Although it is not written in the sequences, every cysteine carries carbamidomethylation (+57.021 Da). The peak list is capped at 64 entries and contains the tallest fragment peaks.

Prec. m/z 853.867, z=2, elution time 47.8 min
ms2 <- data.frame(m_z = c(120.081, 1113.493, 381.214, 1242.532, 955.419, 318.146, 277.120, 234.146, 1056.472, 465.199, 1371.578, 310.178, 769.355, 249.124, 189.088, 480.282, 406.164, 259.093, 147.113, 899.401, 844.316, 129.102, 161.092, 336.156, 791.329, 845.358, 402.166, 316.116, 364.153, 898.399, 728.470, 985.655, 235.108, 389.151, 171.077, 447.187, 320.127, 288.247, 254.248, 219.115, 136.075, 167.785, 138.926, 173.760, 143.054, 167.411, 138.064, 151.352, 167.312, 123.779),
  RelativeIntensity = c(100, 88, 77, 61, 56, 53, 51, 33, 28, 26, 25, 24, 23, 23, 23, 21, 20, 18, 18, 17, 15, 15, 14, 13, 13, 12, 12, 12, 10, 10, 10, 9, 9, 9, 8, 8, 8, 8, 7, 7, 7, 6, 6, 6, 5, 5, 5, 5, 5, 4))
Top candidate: TSFEEGTGECEVFSK, 0.99
Molecular formula: C72H107N17O29S; Monoisotopic mass: 1705.7141 Da; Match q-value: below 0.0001; Source protein: Heat shock 70 kDa protein 4L (Hspa4l, P48722); Species: Mus musculus; Neutral mass: 1705.719 Da; Order not shown by the fragments: T1-S2, C10-E11
Peak assignments: 120.081 = imm(F); 129.102 = y(1)-H2O; 147.113 = y(1); 161.092 = a(2); 171.077 = b(2)-H2O; 189.088 = b(2); 234.146 = y(2); 235.108 = int SF; 249.124 = int FE-CO; 259.093 = int EE; 277.120 = int FE; 316.116 = int EEG; 318.146 = b(3)-H2O; 336.156 = b(3); 364.153 = int SFE; 381.214 = y(3); 389.151 = int CEV; 406.164 = int FEE; 447.187 = b(4)-H2O; 465.199 = b(4); 480.282 = y(4); 769.355 = y(6); 791.329 = b(8)-H2O; 845.358 = prec-NH3++; 898.399 = y(7); 955.419 = y(8); 1056.472 = y(9); 1113.493 = y(10); 1242.532 = y(11); 1371.578 = y(12)

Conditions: The biological source of the sample is Mus musculus. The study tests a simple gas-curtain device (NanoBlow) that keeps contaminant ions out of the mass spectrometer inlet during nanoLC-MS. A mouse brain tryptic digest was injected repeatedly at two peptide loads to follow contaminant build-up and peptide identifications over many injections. Experimental condition: material: brain tryptic digest; dose: 100 ng peptide injected. The digestion used trypsin. MS/MS on Q Exactive, fragmentation by HCD.